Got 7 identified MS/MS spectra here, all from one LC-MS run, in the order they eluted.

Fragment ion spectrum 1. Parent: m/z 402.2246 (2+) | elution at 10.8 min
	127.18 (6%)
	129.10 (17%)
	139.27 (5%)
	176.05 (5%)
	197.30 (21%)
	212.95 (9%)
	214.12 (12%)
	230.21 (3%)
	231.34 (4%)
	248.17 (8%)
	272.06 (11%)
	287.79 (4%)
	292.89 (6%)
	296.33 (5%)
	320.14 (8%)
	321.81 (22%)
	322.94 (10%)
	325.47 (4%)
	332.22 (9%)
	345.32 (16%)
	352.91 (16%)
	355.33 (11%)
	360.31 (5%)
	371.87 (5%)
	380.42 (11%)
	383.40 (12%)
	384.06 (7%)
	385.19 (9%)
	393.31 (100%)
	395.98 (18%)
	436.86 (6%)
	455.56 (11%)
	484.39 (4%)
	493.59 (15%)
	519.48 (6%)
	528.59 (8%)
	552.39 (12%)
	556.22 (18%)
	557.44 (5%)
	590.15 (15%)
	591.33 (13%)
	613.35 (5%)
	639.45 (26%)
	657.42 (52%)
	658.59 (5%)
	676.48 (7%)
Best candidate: GRPSGTTK (98%)
Chemical formula: C32H58N12O12; Calculated monoisotopic mass: 802.4297 Da; Bond coverage: 3 of 7
Assignments: 129.10 -> y1-H2O | 197.30 -> b2-NH3 | 214.12 -> b2 | 230.21 -> y2-H2O | 248.17 -> y2 | 332.22 -> y3-NH3 | 393.31 -> parent-H2O(2+) | 556.22 -> b6 | 590.15 -> y6 | 639.45 -> b7-H2O | 657.42 -> b7 | 658.59 -> b7 iso1

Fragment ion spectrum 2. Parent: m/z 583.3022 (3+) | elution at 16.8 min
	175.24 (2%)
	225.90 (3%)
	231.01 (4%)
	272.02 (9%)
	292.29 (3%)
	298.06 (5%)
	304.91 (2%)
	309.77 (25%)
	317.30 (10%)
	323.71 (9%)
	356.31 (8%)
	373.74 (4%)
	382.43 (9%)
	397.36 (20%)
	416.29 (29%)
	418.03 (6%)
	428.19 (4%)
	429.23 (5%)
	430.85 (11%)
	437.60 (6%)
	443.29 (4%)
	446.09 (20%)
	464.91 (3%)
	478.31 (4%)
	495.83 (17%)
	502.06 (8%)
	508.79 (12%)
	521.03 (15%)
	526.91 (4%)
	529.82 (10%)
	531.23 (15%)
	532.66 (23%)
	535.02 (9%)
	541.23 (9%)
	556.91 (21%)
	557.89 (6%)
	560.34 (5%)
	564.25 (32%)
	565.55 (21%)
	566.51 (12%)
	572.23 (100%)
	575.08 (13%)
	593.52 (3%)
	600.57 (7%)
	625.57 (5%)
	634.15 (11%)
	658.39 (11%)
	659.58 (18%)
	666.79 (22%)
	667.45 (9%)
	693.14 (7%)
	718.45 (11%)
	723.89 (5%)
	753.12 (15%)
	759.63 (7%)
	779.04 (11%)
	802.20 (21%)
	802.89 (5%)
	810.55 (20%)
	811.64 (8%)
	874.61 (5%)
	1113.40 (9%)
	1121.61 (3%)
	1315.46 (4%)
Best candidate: KNHTHQQDIDDLKR (99%)
Chemical formula: C72H118N26O25; Calculated monoisotopic mass: 1746.8761 Da; Bond coverage: 9 of 13
Assignments: 175.24 -> y1 | 309.77 -> b5(2+) | 323.71 -> y5(2+) | 373.74 -> b6(2+) | 416.29 -> y3 | 502.06 -> y8(2+) | 531.23 -> y4 | 556.91 -> y9-H2O(2+) | 634.15 -> y10(2+) | 666.79 -> b11(2+) | 718.45 -> a6 | 759.63 -> y6 | 810.55 -> y13(2+)

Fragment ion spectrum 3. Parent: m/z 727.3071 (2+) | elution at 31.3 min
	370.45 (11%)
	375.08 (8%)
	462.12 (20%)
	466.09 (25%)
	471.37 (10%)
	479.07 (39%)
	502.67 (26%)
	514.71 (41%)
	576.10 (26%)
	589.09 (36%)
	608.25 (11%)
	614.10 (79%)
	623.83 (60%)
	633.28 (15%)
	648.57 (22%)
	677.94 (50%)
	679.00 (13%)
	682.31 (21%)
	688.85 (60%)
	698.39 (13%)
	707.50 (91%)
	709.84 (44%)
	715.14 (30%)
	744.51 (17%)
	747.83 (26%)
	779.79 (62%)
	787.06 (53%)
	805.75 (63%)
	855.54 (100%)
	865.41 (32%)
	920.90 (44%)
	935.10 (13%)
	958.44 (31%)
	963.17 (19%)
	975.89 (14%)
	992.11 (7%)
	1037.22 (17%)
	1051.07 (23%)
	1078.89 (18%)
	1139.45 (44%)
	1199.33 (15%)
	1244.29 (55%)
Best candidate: [+42.0106]-M[+15.9949]DC[+71.0371]EVNNGSSLR (90%)
Assignments: 608.25 -> b4 | 633.28 -> y11(2+) or y6 | 707.50 -> b5 | 975.89 -> y9

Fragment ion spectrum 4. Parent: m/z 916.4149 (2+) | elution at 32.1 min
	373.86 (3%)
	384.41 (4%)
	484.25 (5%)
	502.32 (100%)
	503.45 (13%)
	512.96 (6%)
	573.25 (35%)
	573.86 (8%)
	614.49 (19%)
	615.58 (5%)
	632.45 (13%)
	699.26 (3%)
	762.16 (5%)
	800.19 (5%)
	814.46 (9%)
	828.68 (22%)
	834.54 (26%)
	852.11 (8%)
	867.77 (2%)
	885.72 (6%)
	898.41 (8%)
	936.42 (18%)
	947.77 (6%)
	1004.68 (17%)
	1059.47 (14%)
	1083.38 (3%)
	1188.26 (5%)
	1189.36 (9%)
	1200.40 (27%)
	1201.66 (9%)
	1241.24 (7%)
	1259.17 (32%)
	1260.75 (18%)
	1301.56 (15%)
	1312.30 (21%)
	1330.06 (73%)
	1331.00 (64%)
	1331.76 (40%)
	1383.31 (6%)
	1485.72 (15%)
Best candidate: [+42.0106]-SGGGTETPVGC[+71.0371]EAAPGGGSK (90%)
Assignments: 384.41 -> b5-H2O | 484.25 -> y6-H2O | 502.32 -> y6 | 503.45 -> y6 iso1 | 573.25 -> y7 | 614.49 -> b7-H2O | 615.58 -> b7-H2O iso1 | 632.45 -> b7 | 814.46 -> y18-H2O(2+) | 828.68 -> b9 | 852.11 -> y19(2+) | 1004.68 -> y11 | 1059.47 -> b11 | 1200.40 -> y13 | 1301.56 -> y14

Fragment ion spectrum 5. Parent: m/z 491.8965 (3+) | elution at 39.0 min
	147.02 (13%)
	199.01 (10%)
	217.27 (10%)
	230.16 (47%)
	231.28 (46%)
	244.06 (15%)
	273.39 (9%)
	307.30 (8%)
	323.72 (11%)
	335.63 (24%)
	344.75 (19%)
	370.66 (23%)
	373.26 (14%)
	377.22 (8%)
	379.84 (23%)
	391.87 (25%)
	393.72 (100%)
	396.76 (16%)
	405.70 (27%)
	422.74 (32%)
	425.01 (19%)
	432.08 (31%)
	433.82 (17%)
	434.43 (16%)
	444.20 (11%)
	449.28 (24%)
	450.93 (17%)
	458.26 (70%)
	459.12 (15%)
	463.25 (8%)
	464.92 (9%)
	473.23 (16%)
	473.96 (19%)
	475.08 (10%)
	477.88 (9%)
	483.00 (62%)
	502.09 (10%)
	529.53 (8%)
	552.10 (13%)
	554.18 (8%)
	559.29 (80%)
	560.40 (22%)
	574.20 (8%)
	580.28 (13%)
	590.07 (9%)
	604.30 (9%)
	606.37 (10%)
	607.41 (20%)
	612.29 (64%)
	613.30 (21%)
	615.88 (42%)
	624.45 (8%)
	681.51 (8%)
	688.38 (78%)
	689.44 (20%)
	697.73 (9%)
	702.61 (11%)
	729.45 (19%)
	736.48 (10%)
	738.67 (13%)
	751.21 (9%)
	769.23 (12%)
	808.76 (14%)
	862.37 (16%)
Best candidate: DHVFLC[+71.0371]EGEEPK (90%)
Assignments: 147.02 -> y1 | 244.06 -> y2 | 344.75 -> y6(2+) | 373.26 -> y3 | 393.72 -> b6(2+) | 432.08 -> y7(2+) | 458.26 -> b7(2+) | 502.09 -> y4 | 559.29 -> y5 | 560.40 -> y5 iso1 | 612.29 -> b5 | 613.30 -> b5 iso1 | 615.88 -> b10(2+) | 688.38 -> y6 | 689.44 -> y6 iso1 | 862.37 -> y7

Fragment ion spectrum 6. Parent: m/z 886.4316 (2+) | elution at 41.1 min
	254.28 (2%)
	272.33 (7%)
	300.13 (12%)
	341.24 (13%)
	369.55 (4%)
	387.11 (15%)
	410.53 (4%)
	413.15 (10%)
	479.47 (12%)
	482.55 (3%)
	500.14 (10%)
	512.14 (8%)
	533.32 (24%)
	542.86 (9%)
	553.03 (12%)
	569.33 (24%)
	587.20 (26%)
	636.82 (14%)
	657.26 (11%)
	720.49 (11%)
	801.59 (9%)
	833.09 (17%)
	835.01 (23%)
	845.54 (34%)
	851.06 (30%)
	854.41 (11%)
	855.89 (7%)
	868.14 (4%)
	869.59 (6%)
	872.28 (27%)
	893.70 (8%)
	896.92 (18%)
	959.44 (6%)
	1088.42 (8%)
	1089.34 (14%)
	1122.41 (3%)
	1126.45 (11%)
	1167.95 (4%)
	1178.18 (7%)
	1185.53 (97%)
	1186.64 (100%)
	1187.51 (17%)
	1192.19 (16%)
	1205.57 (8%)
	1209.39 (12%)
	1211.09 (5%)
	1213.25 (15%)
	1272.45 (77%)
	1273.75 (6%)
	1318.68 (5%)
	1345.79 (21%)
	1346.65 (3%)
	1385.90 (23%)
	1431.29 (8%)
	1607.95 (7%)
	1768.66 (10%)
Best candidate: SPSDLSPESPM(ox)LSSPPK (99%)
Chemical formula: C75H122N18O29S; Calculated monoisotopic mass: 1770.8346 Da; Bond coverage: 7 of 16
Assignments: 254.28 -> b3-H2O | 341.24 -> y3 | 387.11 -> b4 | 500.14 -> b5 | 569.33 -> b6-H2O | 587.20 -> b6 | 636.82 -> y12(2+) | 854.41 -> y8-H2O | 872.28 -> y8 | 959.44 -> y9 | 1088.42 -> y10 | 1126.45 -> b11-H2O | 1185.53 -> y11 | 1272.45 -> y12 | 1385.90 -> y13

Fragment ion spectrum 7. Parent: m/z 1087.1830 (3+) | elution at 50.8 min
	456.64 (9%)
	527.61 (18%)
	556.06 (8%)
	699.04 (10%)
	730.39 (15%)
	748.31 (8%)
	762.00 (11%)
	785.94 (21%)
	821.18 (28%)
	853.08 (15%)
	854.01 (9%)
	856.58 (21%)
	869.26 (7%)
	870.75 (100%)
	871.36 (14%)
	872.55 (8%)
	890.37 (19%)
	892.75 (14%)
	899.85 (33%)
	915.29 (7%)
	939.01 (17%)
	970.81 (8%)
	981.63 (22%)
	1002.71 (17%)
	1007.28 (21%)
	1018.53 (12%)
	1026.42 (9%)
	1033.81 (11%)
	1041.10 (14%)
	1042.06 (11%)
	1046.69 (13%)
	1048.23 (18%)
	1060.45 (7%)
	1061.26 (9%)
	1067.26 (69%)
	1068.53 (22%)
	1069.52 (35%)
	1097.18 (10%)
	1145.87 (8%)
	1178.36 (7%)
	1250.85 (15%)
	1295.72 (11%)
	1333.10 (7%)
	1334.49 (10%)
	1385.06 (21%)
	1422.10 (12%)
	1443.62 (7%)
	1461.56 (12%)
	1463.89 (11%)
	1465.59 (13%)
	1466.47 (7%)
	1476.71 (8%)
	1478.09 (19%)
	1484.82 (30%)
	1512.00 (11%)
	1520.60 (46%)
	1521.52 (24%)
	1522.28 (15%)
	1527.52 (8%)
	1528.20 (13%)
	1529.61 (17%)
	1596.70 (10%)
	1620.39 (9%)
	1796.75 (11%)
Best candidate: KYTELPHGAISEDQAVGPADIPC[+71.0371]DSTGQTST (90%)
Assignments: 556.06 -> b10(2+) | 821.18 -> b15(2+) | 869.26 -> b7 | 870.75 -> b16(2+) | 1018.53 -> b29(3+) | 1067.26 -> y10 | 1097.18 -> b21(2+) | 1145.87 -> b22(2+) | 1295.72 -> y12 | 1476.71 -> b28(2+) | 1484.82 -> y29(2+) | 1520.60 -> y15 | 1521.52 -> y15 iso1 | 1527.52 -> b29(2+) | 1796.75 -> b17

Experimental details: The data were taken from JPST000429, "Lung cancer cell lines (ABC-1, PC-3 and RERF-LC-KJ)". Sampled organism(s): Homo sapiens. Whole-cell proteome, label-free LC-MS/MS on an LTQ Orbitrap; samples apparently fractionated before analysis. Experimental condition: strain: ABC-1; material: cells; health: lung adenocarcinoma. The digesting enzyme was trypsin. The fragmentation method was CID, and the measurements were made on LTQ Orbitrap. The fragment scans are low resolution (about ±0.5 m/z).